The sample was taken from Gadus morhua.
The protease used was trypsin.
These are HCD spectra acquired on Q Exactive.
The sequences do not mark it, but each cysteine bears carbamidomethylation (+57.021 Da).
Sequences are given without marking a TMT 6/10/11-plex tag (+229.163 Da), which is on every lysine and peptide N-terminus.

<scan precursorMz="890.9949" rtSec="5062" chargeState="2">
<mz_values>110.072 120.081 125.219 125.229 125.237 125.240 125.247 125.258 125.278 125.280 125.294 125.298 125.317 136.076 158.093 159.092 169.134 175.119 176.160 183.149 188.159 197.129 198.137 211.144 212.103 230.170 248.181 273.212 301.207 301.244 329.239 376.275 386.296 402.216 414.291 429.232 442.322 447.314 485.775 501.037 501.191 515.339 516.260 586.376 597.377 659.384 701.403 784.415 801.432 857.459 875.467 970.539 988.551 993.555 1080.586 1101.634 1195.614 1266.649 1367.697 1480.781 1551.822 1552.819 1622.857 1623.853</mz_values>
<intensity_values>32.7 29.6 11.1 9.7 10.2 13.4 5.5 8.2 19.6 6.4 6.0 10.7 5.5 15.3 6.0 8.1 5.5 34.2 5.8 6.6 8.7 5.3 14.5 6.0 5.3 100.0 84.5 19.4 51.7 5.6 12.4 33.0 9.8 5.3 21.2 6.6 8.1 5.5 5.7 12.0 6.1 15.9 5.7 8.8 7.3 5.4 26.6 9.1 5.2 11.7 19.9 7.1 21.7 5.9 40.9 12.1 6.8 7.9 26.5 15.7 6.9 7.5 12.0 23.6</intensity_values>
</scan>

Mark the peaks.
175.119 y1 +R, 993.555 y8, 1080.586 y9 +S, 1195.614 y10 +D, 1266.649 y11 +A, 1367.697 y12 +T, 1480.781 y13 +I, 301.207 b1 +A, 414.291 b2 +I, 515.339 b3 +T, 586.376 b4 +A, 701.403 b5 +D, 875.467 b7 +SS, 988.551 b8 +L, 1101.634 b9 +I, 158.093 y1-NH3, 402.216 y3-NH3, 516.260 y4-NH3, 857.459 b7-H2O, 970.539 b8-H2O, 273.212 a1, 386.296 a2, 120.081 imm F, 230.170 cleaved tag

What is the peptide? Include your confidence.
AITADSSLIFNLMR
Confidence: firm, 99%

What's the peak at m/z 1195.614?
mz=1195.614; ion=y10; description=the last 10 residues (DSSLIFNLMR), charge 1+